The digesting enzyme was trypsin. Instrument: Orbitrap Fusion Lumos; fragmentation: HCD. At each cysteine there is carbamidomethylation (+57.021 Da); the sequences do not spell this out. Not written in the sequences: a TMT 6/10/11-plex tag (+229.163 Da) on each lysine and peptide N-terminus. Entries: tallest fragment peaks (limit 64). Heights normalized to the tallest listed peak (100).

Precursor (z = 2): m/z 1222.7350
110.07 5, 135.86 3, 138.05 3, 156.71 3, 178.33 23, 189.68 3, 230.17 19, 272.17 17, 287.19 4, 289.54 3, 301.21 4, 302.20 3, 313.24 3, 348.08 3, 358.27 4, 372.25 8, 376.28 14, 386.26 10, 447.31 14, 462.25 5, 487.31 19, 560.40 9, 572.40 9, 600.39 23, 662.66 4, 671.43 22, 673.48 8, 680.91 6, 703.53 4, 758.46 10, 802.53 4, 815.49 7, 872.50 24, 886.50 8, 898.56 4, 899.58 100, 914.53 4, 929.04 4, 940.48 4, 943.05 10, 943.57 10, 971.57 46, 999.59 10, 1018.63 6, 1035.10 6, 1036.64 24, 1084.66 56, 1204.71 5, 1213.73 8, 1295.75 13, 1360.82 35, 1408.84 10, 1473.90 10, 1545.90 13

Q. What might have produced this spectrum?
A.
  GVTIASGGVLPNIHPELLAK (confidence 99%)

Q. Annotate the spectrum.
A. 110.07 immonium H; 230.17 intact tag; 287.19 b1; 358.27 a2; 376.28 y1; 386.26 b2; 447.31 y2; 462.25 internal PNIH; 487.31 b3; 560.40 y3; 572.40 a4; 600.39 b4; 671.43 b5; 673.48 y4; 680.91 y10++; 758.46 b6; 802.53 y5; 815.49 b7; 872.50 b8; 886.50 b16++; 899.58 y6; 914.53 y16-NH3++; 943.05 b17++; 943.57 a9; 971.57 b9; 999.59 b18++; 1018.63 y7-H2O; 1035.10 b19++; 1036.64 y7; 1084.66 b10; 1213.73 parent-H2O++; 1295.75 b12; 1360.82 y10; 1408.84 b13; 1473.90 y11; 1545.90 b14

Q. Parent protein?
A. Core histone macro-H2A.1 (MACROH2A1, O75367), residues 97 to 116.

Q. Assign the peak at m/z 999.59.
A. The peak at m/z 999.59 is the ion b18++, which here means the first 18 residues (GVTIASGGVLPNIHPELL), charge 2+.

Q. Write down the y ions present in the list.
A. y1, y2, y3, y4, y5, y6, y7, y10 and y11.

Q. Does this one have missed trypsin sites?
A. No missed sites.